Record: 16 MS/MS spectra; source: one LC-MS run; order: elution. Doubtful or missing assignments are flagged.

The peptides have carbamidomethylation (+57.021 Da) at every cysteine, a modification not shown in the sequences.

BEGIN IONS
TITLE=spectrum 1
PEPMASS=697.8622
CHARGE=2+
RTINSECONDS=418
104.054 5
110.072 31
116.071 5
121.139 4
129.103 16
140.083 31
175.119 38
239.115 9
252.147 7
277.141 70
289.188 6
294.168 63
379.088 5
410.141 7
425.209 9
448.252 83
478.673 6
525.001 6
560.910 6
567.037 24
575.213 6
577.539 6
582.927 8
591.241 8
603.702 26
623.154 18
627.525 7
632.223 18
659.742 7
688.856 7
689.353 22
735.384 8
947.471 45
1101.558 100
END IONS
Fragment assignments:
m/z 175.119: y1+
m/z 448.252: y4+
m/z 1101.558: y11+
m/z 294.168: b2+
m/z 735.384: b7+
m/z 947.471: b9+
m/z 277.141: b2-NH3+
m/z 688.856: precursor-H2O++
m/z 689.353: precursor-NH3++
m/z 110.072: immonium H
Potential peptides: {"HRPSTGVPDSSVR": 0.90}
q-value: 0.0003
Residues whose order the peaks leave open: H1-R2, P3-V7, P8-D9, S10-V12

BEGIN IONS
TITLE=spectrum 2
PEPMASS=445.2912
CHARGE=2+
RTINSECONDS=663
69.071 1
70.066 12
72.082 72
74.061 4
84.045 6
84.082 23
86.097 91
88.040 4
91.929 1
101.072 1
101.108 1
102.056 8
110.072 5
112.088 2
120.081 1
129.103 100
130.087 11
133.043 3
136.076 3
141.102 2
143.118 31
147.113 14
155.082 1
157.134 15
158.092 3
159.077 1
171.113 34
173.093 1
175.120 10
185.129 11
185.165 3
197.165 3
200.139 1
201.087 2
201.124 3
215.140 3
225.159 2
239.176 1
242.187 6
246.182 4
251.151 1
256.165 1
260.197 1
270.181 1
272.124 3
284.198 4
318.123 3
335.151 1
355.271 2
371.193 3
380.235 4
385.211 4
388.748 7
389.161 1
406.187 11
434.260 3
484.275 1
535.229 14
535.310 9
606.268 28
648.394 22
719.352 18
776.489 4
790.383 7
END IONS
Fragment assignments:
m/z 147.113: y1+
m/z 246.182: y2+
m/z 434.260: y4+
m/z 535.310: y5+
m/z 648.394: y6+
m/z 776.489: y7+
m/z 388.748: y7++
m/z 242.187: b2+
m/z 355.271: b3+
m/z 129.103: y1-H2O+
m/z 130.087: y1-NH3+
m/z 380.235: y7-NH3++
m/z 225.159: b2-NH3+
m/z 72.082: immonium V
m/z 74.061: immonium T
m/z 84.082: immonium K-NH3
m/z 86.097: immonium L/I
m/z 101.108: immonium K
Potential peptides: {"LKITSTVK": 0.99}
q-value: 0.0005
Residues whose order the peaks leave open: S5-T6

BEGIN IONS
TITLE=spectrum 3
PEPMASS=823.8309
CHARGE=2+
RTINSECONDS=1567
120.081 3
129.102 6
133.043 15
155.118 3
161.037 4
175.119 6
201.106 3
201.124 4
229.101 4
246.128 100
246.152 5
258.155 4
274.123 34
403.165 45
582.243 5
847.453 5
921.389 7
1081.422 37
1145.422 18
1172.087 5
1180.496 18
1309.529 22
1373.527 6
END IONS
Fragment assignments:
m/z 175.119: y1+
m/z 582.243: y4+
m/z 1145.422: y9+
m/z 1373.527: y11+
m/z 274.123: b2+
m/z 403.165: b3+
m/z 921.389: y8-CH4SO+
m/z 1081.422: y9-CH4SO+
m/z 1180.496: y10-CH4SO+
m/z 1309.529: y11-CH4SO+
m/z 133.043: a1+
m/z 246.128: a2+
Potential peptides: {"CIEVCCGSVM(ox)EMR": 0.45, "CIEVCCGSVMEM(ox)R": 0.45}

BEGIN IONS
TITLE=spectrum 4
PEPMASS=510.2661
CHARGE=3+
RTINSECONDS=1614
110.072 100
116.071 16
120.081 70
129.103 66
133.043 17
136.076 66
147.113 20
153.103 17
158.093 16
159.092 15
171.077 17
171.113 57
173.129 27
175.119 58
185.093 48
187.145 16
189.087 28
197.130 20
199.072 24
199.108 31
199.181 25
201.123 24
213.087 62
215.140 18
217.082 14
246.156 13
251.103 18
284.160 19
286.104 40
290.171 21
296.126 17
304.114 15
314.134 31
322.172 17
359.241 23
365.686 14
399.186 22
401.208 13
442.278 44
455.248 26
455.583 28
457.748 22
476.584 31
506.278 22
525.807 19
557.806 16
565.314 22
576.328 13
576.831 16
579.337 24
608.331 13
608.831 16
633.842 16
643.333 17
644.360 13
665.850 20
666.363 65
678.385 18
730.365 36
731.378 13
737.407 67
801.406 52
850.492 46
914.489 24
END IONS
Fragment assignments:
m/z 175.119: y1+
m/z 246.156: y2+
m/z 359.241: y3+
m/z 506.278: y4+
m/z 643.333: y5+
m/z 322.172: y5++
m/z 730.365: y6+
m/z 365.686: y6++
m/z 801.406: y7+
m/z 401.208: y7++
m/z 914.489: y8+
m/z 457.748: y8++
m/z 557.806: y10++
m/z 608.331: y11++
m/z 665.850: y12++
m/z 476.584: y13+++
m/z 199.108: b2+
m/z 314.134: b3+
m/z 158.093: y1-NH3+
m/z 442.278: y4-CH4SO+
m/z 579.337: y5-CH4SO+
m/z 290.171: y5-CH4SO++
m/z 737.407: y7-CH4SO+
m/z 850.492: y8-CH4SO+
m/z 525.807: y10-CH4SO++
m/z 576.328: y11-CH4SO++
m/z 633.842: y12-CH4SO++
m/z 296.126: b3-H2O+
m/z 171.113: a2+
m/z 286.104: int(DTS-H2O)
m/z 304.114: int(DTS)
m/z 110.072: immonium H
m/z 576.831: y11-CH4SO++ M+1
m/z 608.831: y11++ M+1
Potential peptides: {"TPDTSLLASHM(ox)LAR": 0.99}
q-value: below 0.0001
Residues whose order the peaks leave open: S5-L6

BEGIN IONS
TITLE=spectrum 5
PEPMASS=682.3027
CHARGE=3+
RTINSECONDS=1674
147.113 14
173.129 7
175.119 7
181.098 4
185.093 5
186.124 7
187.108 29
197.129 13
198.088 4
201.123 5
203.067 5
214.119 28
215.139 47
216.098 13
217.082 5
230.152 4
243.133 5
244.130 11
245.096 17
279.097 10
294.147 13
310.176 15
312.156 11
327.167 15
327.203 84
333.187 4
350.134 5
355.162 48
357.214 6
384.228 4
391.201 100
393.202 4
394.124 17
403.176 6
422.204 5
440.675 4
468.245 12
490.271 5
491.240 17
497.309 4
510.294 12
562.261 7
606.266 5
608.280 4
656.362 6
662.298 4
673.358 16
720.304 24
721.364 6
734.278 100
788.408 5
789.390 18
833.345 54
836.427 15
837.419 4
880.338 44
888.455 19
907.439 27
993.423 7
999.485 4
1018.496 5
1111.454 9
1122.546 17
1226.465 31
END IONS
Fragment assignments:
m/z 147.113: y1+
m/z 294.147: y2+
m/z 391.201: y3+
m/z 490.271: y4+
m/z 403.176: b3+
m/z 734.278: b6+
m/z 833.345: b7+
m/z 1226.465: b10+
m/z 230.152: y2-CH4SO+
m/z 327.203: y3-CH4SO+
m/z 656.362: y6-CH4SO+
m/z 394.124: int(YDD)
Potential peptides: {"RMDSEDVYDDVETVPM(ox)K": 0.99}
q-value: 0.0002
Residues whose order the peaks leave open: R1-D3, S4-D6, Y8-D10, V11-T13

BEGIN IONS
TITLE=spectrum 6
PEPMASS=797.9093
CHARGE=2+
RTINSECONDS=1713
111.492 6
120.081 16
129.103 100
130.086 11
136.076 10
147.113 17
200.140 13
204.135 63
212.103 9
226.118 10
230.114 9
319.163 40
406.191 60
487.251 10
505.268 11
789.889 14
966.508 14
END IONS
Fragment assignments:
m/z 147.113: y1+
m/z 204.135: y2+
m/z 319.163: y3+
m/z 129.103: y1-H2O+
m/z 130.086: y1-NH3+
m/z 136.076: immonium Y
Potential peptides: {"KYGTNPSTGEKLDGK": 0.60, "none of these": 0.40}

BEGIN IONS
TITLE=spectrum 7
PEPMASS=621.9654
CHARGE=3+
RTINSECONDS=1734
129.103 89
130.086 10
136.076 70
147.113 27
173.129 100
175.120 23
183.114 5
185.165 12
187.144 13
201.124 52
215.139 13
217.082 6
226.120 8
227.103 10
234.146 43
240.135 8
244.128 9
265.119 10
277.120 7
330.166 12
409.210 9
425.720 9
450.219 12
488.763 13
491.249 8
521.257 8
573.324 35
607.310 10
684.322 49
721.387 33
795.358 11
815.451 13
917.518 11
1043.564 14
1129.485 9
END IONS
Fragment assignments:
m/z 147.113: y1+
m/z 234.146: y2+
m/z 450.219: y4+
m/z 521.257: y5+
m/z 684.322: y6+
m/z 1129.485: y10+
m/z 244.128: b2+
m/z 607.310: b5+
m/z 425.720: b7++
m/z 129.103: y1-H2O+
m/z 130.086: y1-NH3+
m/z 795.358: y7-NH3+
m/z 226.120: b2-H2O+
m/z 227.103: b2-NH3+
m/z 136.076: immonium Y
Potential peptides: {"KDSLYKDAMQYASESK": 0.99}
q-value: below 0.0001
Residues whose order the peaks leave open: K1-D2, S3-Y5, A8-Q10, S13-E14

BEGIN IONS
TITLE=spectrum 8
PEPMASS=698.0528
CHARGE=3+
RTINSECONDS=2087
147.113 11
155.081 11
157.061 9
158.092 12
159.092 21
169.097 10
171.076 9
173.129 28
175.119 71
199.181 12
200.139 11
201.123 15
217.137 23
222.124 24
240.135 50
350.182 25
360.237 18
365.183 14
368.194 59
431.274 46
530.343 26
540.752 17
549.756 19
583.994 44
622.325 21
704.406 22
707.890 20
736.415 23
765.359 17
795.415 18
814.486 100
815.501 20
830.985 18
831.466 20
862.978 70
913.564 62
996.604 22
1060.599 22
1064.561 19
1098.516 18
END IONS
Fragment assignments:
m/z 175.119: y1+
m/z 360.237: y3+
m/z 431.274: y4+
m/z 530.343: y5+
m/z 814.486: y8+
m/z 913.564: y9+
m/z 1060.599: y10+
m/z 707.890: y14++
m/z 736.415: y15++
m/z 862.978: y18++
m/z 240.135: b2+
m/z 368.194: b3+
m/z 158.092: y1-NH3+
m/z 996.604: y10-CH4SO+
m/z 704.406: y15-CH4SO++
m/z 830.985: y18-CH4SO++
m/z 222.124: b2-H2O+
m/z 350.182: b3-H2O+
m/z 155.081: int(PG)
m/z 169.097: int(PA)
Potential peptides: {"(pyro)-QKQPGVGPASVM(ox)VGNLVAGKR": 0.99}
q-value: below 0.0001
Residues whose order the peaks leave open: Q1-K2, P4-V6, P8-V11, G14-L16, G19-K20

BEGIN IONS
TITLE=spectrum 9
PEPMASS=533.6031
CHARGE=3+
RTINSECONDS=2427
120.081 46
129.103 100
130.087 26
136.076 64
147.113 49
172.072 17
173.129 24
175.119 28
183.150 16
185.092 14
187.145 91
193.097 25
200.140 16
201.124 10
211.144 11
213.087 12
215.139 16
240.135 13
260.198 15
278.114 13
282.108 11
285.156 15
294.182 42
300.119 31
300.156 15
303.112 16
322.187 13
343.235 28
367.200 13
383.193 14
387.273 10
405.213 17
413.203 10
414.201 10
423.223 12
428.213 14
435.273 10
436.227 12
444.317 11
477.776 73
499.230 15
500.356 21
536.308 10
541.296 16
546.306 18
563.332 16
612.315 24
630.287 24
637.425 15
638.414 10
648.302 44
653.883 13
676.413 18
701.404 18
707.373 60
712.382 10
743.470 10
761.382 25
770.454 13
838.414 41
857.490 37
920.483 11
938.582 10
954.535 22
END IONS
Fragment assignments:
m/z 147.113: y1+
m/z 294.182: y2+
m/z 423.223: y3+
m/z 536.308: y4+
m/z 707.373: y6+
m/z 838.414: y7+
m/z 648.302: b6+
m/z 761.382: b7+
m/z 129.103: y1-H2O+
m/z 130.087: y1-NH3+
m/z 405.213: y3-H2O+
m/z 630.287: b6-H2O+
m/z 193.097: a2+
m/z 282.108: int(PDS-H2O)
m/z 285.156: int(GNL)
m/z 300.119: int(PDS)
m/z 303.112: int(MGN)
m/z 413.203: int(PDSI)
m/z 414.201: int(GNLE)
m/z 428.213: int(KPDS)
m/z 120.081: immonium F
m/z 136.076: immonium Y
Potential peptides: {"GYKPDSIMGNLEFK": 0.99}
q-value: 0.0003
Residues whose order the peaks leave open: G1-S6, G9-N10

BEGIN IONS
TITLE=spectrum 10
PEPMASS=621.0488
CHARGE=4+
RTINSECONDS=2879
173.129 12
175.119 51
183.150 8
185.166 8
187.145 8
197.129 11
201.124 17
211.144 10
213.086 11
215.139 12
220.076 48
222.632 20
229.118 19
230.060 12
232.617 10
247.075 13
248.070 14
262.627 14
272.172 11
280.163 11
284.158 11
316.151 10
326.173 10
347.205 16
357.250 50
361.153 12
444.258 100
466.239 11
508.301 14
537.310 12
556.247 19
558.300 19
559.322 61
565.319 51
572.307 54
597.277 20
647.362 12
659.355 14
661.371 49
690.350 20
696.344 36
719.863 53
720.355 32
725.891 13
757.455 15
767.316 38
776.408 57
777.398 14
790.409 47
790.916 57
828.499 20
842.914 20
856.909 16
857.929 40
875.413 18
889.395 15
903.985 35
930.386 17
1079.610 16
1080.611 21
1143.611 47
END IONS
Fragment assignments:
m/z 175.119: y1+
m/z 347.205: y3+
m/z 444.258: y4+
m/z 222.632: y4++
m/z 558.300: y5+
m/z 719.863: y12++
m/z 776.408: y13++
m/z 857.929: y14++
m/z 767.316: b6+
m/z 930.386: b7+
m/z 556.247: b5-CH4SO+
m/z 537.310: int(FYIL)
Potential peptides: {"SRM(ox)NDFYILDRDSFFNPATR": 0.90}
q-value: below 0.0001
Residues whose order the peaks leave open: S1-F6, L9-F15, A18-T19

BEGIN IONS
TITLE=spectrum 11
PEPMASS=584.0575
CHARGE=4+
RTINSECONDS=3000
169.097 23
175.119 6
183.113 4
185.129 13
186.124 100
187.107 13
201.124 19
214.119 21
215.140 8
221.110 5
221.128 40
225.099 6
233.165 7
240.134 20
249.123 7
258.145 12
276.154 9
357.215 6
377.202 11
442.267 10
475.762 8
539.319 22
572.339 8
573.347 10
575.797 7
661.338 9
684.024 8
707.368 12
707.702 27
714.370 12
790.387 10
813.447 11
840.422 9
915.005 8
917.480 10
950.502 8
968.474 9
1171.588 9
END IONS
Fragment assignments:
m/z 276.154: y2+
m/z 377.202: y3+
m/z 714.370: y6+
m/z 813.447: y7+
m/z 950.502: y8+
m/z 475.762: y8++
m/z 661.338: y11++
m/z 790.387: y13++
m/z 968.474: y16++
m/z 707.368: y18+++
m/z 214.119: b2+
m/z 258.145: y2-H2O+
m/z 186.124: a2+
m/z 169.097: int(VS-H2O)
m/z 185.129: int(AL)
m/z 187.107: int(VS)
m/z 215.140: int(LT)
m/z 225.099: int(SH)
m/z 357.215: int(EKV)
m/z 442.267: int(ALEK)
m/z 707.702: y18+++ M+1
Potential peptides: {"NVALEKVEELEEHVSHLTEK": 0.90}
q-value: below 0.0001
Residues whose order the peaks leave open: N1-V2, A3-L4, E5-V7, L10-E12, S15-L17, E19-K20

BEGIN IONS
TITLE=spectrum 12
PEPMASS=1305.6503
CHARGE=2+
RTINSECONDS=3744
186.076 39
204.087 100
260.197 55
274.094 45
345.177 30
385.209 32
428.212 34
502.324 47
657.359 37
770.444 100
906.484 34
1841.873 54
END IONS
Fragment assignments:
m/z 260.197: y2+
m/z 502.324: y4+
m/z 345.177: b3+
m/z 657.359: b6+
m/z 770.444: b7+
m/z 428.212: int(DLQA)
Potential peptides: {"TKDLQAICGLSCDELSSMVLELK": 0.90}
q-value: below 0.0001
Residues whose order the peaks leave open: T1-D3, L4-A6, C8-V19, L20-E21, L22-K23

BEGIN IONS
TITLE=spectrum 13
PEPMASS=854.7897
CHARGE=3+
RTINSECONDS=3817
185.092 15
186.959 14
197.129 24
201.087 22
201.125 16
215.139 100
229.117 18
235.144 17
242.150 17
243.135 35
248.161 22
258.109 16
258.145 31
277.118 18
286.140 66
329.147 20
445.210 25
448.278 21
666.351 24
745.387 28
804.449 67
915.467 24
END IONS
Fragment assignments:
m/z 248.161: y2+
m/z 448.278: y4+
m/z 804.449: y8+
m/z 243.135: b2+
m/z 666.351: b6-H2O+
m/z 215.139: a2+
m/z 201.087: int(AE)
m/z 201.125: int(SI)
m/z 229.117: int(DI)
m/z 242.150: int(QL)
m/z 258.109: int(EQ)
m/z 277.118: int(EF)
m/z 329.147: int(AEQ)
Potential peptides: {"ELAEQLEFIKNSDIQGALDSITK": 0.60, "none of these": 0.40}

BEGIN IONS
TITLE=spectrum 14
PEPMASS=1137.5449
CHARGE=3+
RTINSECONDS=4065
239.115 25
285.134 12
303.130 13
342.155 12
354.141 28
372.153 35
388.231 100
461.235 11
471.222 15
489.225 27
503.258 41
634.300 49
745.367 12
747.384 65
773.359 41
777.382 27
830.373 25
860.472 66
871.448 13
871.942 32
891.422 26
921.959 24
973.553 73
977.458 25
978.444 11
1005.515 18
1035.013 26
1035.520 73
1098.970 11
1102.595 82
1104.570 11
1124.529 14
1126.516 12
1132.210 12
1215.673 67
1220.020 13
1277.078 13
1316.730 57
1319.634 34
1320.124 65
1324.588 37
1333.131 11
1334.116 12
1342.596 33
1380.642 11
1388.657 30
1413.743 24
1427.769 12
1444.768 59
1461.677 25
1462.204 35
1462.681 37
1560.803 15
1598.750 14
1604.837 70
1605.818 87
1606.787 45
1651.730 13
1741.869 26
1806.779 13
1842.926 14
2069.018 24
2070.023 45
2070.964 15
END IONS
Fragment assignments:
m/z 388.231: y3+
m/z 503.258: y4+
m/z 634.300: y5+
m/z 747.384: y6+
m/z 860.472: y7+
m/z 973.553: y8+
m/z 1102.595: y9+
m/z 1215.673: y10+
m/z 1316.730: y11+
m/z 1444.768: y12+
m/z 1604.837: y13+
m/z 1741.869: y14+
m/z 871.448: y14++
m/z 1842.926: y15+
m/z 921.959: y15++
m/z 2069.018: y17+
m/z 1035.013: y17++
m/z 1319.634: y22++
m/z 1461.677: y24++
m/z 303.130: b3+
m/z 489.225: b5+
m/z 773.359: b7+
m/z 830.373: b8+
m/z 977.458: b9+
m/z 1124.529: b10+
m/z 1342.596: b12+
m/z 1806.779: b16+
m/z 1427.769: y12-NH3+
m/z 372.153: b4-H2O+
m/z 471.222: b5-H2O+
m/z 1324.588: b12-H2O+
m/z 1651.730: b15-H2O+
m/z 1380.642: b24-NH3++
m/z 461.235: a5+
m/z 745.367: a7+
m/z 239.115: int(TH)
m/z 285.134: int(FH)
m/z 342.155: int(FHG)
m/z 2070.023: y17+ M+1
Potential peptides: {"SQSSVFHGFFSMPETHCQTLELLLMDNVR": 0.99}
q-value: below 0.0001
Residues whose order the peaks leave open: S1-S3, S4-V5, F6-H7, S11-M12, P13-E14, N27-R29

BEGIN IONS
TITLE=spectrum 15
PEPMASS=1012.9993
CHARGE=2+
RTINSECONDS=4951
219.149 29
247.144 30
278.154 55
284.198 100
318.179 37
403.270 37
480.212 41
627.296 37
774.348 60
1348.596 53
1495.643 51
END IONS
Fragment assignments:
m/z 278.154: y2+
m/z 480.212: y4+
m/z 774.348: y6+
m/z 1348.596: y11+
m/z 1495.643: y12+
m/z 284.198: b3+
m/z 219.149: int(FV-CO)
m/z 247.144: int(FV)
m/z 318.179: int(GLF)
Potential peptides: {"LGLFVFSQEMVFFSDMK": 0.90}
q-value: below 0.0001
Residues whose order the peaks leave open: L1-L3, F4-V5, S7-V11, S14-D15, M16-K17

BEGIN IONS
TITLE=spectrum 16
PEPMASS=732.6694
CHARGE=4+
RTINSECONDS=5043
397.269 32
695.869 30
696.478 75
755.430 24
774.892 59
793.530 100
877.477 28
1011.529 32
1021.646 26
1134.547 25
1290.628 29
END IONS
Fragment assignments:
m/z 696.478: y6+
m/z 793.530: y7+
m/z 397.269: y7++
m/z 1021.646: y9+
m/z 877.477: b9+
m/z 1011.529: b19++
Potential peptides: {"KGAVSSALYMAWLEALSKDLPPVLLVR": 0.60, "none of these": 0.40}

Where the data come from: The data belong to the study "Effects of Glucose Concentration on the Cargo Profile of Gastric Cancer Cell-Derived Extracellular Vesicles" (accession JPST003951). Organism: Mus musculus. Sample conditions: strain: GAN-KP gastric cancer cells; material: extracellular vesicles from conditioned medium. The peptides come from proteins digested with trypsin. Instrument of acquisition: Q Exactive.